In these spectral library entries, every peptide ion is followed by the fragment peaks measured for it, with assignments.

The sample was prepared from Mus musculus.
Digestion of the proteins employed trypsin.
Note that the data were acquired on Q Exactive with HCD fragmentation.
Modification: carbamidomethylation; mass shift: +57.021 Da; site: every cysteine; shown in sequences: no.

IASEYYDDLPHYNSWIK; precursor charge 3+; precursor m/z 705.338
(147.113 15) (y1+)
(157.134 33) (a2+)
(159.078 4) (internal AS)
(159.092 15) (imm(W))
(171.077 4)
(175.119 4)
(185.129 31) (b2+)
(189.087 16) (internal SE-CO)
(199.073 5) (internal SE-H2O)
(217.082 25) (internal SE)
(226.156 4)
(230.113 5)
(235.120 21) (internal PH)
(270.109 6) (internal ASE-H2O)
(288.121 6) (internal ASE)
(293.114 6) (internal EY)
(299.139 5)
(302.128 4)
(358.171 5)
(380.145 12) (internal SEY)
(394.127 20) (internal YDD)
(444.222 5)
(451.188 6)
(465.742 5)
(466.189 7)
(472.376 4)
(522.768 21) (y8++)
(547.255 4)
(556.311 4)
(557.194 7)
(560.763 4)
(562.277 5)
(603.251 15)
(622.335 6)
(647.354 5) (y5+)
(662.301 6)
(694.338 7) (y11++)
(694.838 8) (y11++ M+1)
(732.294 22)
(741.321 6)
(752.336 5)
(758.010 5)
(775.865 8) (y12++)
(776.859 5)
(810.418 14) (y6+)
(838.979 18)
(840.458 15)
(845.371 17)
(857.394 16) (y13++)
(862.407 4)
(898.416 14)
(906.168 6)
(947.477 14) (y7+)
(965.443 20) (y15++)
(976.491 8)
(992.461 7)
(1044.526 100) (y8+)
(1093.499 6)
(1141.530 5)
(1158.615 6)
(1272.632 8) (y10+)
(1387.664 9) (y11+)
(1481.620 7)
(1550.749 8) (y12+)
Assignment confidence: 0.99

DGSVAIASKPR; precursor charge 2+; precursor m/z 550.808
(82.492 2)
(82.497 2)
(84.081 4) (imm(K-NH3))
(86.097 12) (imm(L/I))
(129.102 8)
(145.061 4) (a2+)
(157.134 7) (internal AI-CO)
(159.113 6) (internal SV-CO)
(171.113 4) (internal VA)
(171.149 44)
(173.056 13) (b2+)
(173.129 3)
(175.119 8) (y1+)
(185.129 5) (internal AI)
(187.108 4) (internal SV)
(199.144 29)
(212.140 2)
(214.083 4)
(216.134 3) (internal SK)
(224.067 2)
(226.119 6)
(232.093 9) (a3+)
(242.077 35) (b3-H2O+)
(244.093 2)
(258.146 5) (internal SVA)
(260.088 52) (b3+)
(272.172 17) (y2+)
(286.104 3)
(286.139 2)
(313.114 7)
(313.151 14)
(315.166 5) (internal GSVA)
(331.124 3)
(331.162 7) (a4+)
(336.213 10) (y6++)
(341.146 26) (b4-H2O+)
(359.156 12) (b4+)
(367.163 5)
(371.732 15) (y7++)
(384.189 2)
(385.172 3)
(400.265 9) (y3+)
(402.194 7)
(412.183 19) (b5-H2O+)
(421.266 10) (y8++)
(430.193 24) (b5+)
(442.243 4)
(451.724 6)
(464.783 6) (y9++)
(484.290 13) (y10-H2O++)
(486.293 12)
(487.299 35) (y4+)
(493.294 7) (y10++)
(525.268 4) (b6-H2O+)
(542.305 5)
(558.336 97) (y5+)
(571.285 6)
(671.420 73) (y6+)
(702.330 7)
(725.432 3) (y7-NH3+)
(742.457 100) (y7+)
(803.372 19)
(841.527 10) (y8+)
(902.438 20)
Assignment confidence: 0.99

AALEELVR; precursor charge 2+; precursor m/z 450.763
(70.066 12)
(72.082 15) (imm(V))
(75.056 8)
(84.045 7) (imm(E-H2O))
(84.082 7)
(86.097 100) (imm(L/I))
(92.330 4)
(98.097 2)
(101.072 15)
(102.056 4) (imm(E))
(110.072 2)
(115.087 23) (a2+)
(120.081 42)
(129.103 8)
(130.087 4)
(131.082 12)
(136.076 7)
(143.082 16) (b2+)
(143.118 75)
(147.113 11)
(157.134 8)
(158.093 2) (y1-NH3+)
(159.077 7)
(171.114 12)
(175.120 15) (y1+)
(185.128 3)
(185.166 4)
(187.145 2)
(197.129 4)
(201.124 2)
(211.144 4)
(211.182 2)
(215.140 13)
(217.134 1)
(227.176 1)
(243.134 8)
(256.166 4) (b3+)
(257.162 2) (y2-NH3+)
(258.146 4)
(274.187 4) (y2+)
(276.156 8)
(288.204 5)
(297.654 2)
(349.174 5)
(357.215 14)
(372.178 2) (internal LEE)
(387.273 8) (y3+)
(389.240 9)
(428.785 2)
(441.776 5)
(447.192 2)
(496.240 2) (b5-H2O+)
(502.326 4)
(516.315 22) (y4+)
(593.292 11)
(603.375 11)
(627.349 3) (y5-H2O+)
(645.359 27) (y5+)
(696.401 2)
(713.421 4)
(714.406 10)
(731.435 11)
(740.358 2)
(758.443 11) (y6+)
Assignment confidence: 0.99

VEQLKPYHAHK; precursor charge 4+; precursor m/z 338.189
(101.072 10) (imm(Q))
(102.056 17) (imm(E))
(110.072 73) (imm(H))
(112.076 4)
(126.092 10)
(129.066 19)
(129.103 100) (y1-H2O+)
(130.087 24) (y1-NH3+)
(136.076 14) (imm(Y))
(147.113 8) (y1+)
(156.077 7)
(157.097 6)
(169.134 3)
(175.108 4)
(175.120 8)
(181.109 3)
(187.145 18)
(197.129 5)
(201.124 8) (a2+)
(209.104 14)
(212.103 6)
(215.140 5)
(225.098 7)
(228.632 5)
(233.129 8)
(240.098 11)
(242.187 7)
(258.110 5)
(261.124 2)
(266.162 8) (y2-H2O+)
(272.172 13)
(284.172 7) (y2+)
(319.172 3)
(328.152 3)
(343.208 6)
(355.209 8) (y3+)
(367.690 11)
(376.696 11) (y6++)
(400.163 5)
(402.729 5)
(405.554 10)
(411.558 8)
(411.733 10)
(431.736 5)
(437.181 4)
(446.247 6)
(455.247 9)
(456.257 25)
(469.219 5) (internal PYHA)
(474.258 5) (y4-H2O+)
(477.252 3)
(492.269 8) (y4+)
(510.766 15)
(518.294 7)
(519.771 22)
(552.791 5)
(578.290 4)
(584.352 6)
(606.279 6) (internal PYHAH)
(624.290 6)
(655.330 3) (y5+)
(685.396 11)
(734.367 7)
(752.388 15) (y6+)
Assignment confidence: 0.99